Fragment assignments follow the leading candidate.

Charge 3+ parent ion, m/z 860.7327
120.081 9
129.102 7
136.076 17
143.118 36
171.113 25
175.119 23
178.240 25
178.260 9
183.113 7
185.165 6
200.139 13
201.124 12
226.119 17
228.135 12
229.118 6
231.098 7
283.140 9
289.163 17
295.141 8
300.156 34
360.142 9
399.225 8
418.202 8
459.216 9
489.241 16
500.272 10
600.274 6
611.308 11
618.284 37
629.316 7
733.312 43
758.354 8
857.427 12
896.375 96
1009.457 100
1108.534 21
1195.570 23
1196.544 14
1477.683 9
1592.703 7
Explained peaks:
- y8, 1009.457
- y7, 896.375
- y6, 733.312
- y5, 618.284
- a2, 143.118
- b3, 300.156
- b2, 171.113
- y1, 175.119
- y10, 1195.570
- y9, 1108.534
- Imm-Y, 136.076
- PQ internal, 226.119
- y2, 289.163
- y4, 489.241
- y21-18^2, 1196.544
- b8, 857.427
- VT internal, 201.124
- b6-18, 611.308
- b5, 500.272
- TEE internal, 360.142
- GPQ internal, 283.140
- y13, 1477.683
- y3, 418.202
- b7, 758.354
- b4, 399.225
- VT-18 internal, 183.113
- b6, 629.316
- TE internal, 231.098
- EV internal, 229.118
- y5-18, 600.274
Ranked matches:
* GIEVTEEVMDGPQSVIYDEAENR - very high
Modifications: none | Formula: C108H170N28O43S | Calculated mass: 2579.1697 Da | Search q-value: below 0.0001 | Neutral mass: 2579.176 Da

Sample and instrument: Sample origin: Moorella thermoacetica ATCC 39073. Conditions of this sample: strain: ATCC 39073. Digestion: trypsin. Acquisition: HCD on Orbitrap Fusion Lumos.